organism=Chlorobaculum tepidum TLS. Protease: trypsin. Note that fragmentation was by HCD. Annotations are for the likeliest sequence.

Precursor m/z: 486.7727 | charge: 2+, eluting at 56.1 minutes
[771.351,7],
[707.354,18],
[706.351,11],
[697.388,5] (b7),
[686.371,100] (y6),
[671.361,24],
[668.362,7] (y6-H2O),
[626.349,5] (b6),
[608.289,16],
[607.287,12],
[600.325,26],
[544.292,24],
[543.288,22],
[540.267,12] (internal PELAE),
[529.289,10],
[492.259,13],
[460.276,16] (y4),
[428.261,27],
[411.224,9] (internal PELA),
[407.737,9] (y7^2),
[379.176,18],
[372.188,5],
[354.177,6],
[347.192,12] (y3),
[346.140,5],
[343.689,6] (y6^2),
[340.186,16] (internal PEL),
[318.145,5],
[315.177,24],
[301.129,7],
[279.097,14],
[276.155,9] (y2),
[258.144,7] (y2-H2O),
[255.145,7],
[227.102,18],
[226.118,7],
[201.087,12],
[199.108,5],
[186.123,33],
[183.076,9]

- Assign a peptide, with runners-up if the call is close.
  #1 TGKPELAEK | very strong, 99%

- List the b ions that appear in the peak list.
  b6 and b7.